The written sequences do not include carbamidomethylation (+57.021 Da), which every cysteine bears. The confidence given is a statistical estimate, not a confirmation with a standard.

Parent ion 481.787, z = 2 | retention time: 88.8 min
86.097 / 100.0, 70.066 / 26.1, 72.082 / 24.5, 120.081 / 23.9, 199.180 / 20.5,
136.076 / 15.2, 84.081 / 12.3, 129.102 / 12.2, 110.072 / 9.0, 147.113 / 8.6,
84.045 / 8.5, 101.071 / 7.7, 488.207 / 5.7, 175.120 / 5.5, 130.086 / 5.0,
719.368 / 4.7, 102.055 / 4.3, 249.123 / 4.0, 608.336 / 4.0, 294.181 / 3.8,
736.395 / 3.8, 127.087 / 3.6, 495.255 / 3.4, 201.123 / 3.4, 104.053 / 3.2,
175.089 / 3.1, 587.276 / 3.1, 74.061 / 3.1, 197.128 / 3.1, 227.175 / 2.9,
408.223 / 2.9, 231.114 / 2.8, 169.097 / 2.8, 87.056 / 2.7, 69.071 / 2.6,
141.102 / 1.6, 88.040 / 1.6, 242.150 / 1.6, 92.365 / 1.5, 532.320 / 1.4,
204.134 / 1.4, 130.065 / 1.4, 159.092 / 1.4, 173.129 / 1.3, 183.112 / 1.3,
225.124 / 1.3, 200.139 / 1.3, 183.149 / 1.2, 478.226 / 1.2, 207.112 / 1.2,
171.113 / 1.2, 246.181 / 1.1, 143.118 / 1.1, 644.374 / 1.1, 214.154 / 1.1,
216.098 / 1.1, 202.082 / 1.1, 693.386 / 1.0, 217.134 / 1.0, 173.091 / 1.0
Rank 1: ILQLSNFK
Chance of being right: 0.50
Next best: ILQISNFK 0.50
The I/L forms fit the peaks equally well.
Precursor neutral mass: 961.559 Da
Explained peaks under the best match:
86.097 / 100.0 (imm L/I), 70.066 / 26.1 (unknown), 72.082 / 24.5 (unknown), 120.081 / 23.9 (imm F), 199.180 / 20.5 (a(2)),
136.076 / 15.2 (unknown), 84.081 / 12.3 (imm K-17), 129.102 / 12.2 (y(1)-18), 110.072 / 9.0 (unknown), 147.113 / 8.6 (y(1)),
84.045 / 8.5 (imm Q-17), 101.071 / 7.7 (imm Q), 488.207 / 5.7 (unknown), 175.120 / 5.5 (unknown), 130.086 / 5.0 (y(1)-17),
719.368 / 4.7 (y(6)-17), 102.055 / 4.3 (unknown), 249.123 / 4.0 (unknown), 608.336 / 4.0 (y(5)), 294.181 / 3.8 (y(2)),
736.395 / 3.8 (y(6)), 127.087 / 3.6 (unknown), 495.255 / 3.4 (y(4)), 201.123 / 3.4 (int(LS)), 104.053 / 3.2 (unknown),
175.089 / 3.1 (unknown), 587.276 / 3.1 (unknown), 74.061 / 3.1 (unknown), 197.128 / 3.1 (unknown), 227.175 / 2.9 (b(2)),
408.223 / 2.9 (y(3)), 231.114 / 2.8 (unknown), 169.097 / 2.8 (unknown), 87.056 / 2.7 (imm N), 69.071 / 2.6 (unknown),
141.102 / 1.6 (unknown), 88.040 / 1.6 (unknown), 242.150 / 1.6 (int(LQ)), 92.365 / 1.5 (unknown), 532.320 / 1.4 (unknown),
204.134 / 1.4 (unknown), 130.065 / 1.4 (unknown), 159.092 / 1.4 (unknown), 173.129 / 1.3 (int(LS-28)), 183.112 / 1.3 (int(LS-18)),
225.124 / 1.3 (unknown), 200.139 / 1.3 (unknown), 183.149 / 1.2 (unknown), 478.226 / 1.2 (y(4)-17), 207.112 / 1.2 (unknown),
171.113 / 1.2 (unknown), 246.181 / 1.1 (unknown), 143.118 / 1.1 (unknown), 644.374 / 1.1 (unknown), 214.154 / 1.1 (int(LQ-28)),
216.098 / 1.1 (unknown), 202.082 / 1.1 (int(SN)), 693.386 / 1.0 (unknown), 217.134 / 1.0 (unknown), 173.091 / 1.0 (unknown)

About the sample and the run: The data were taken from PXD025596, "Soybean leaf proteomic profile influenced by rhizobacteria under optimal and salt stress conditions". Origin (species): Glycine max. Leaf protein extracted with a plant total protein kit after methanol/acetone washes, tryptic digestion, shotgun LC-MS/MS on Orbitrap, Mascot search against soybean RefSeq. Cleavage enzyme: trypsin. Recorded on Q Exactive HF.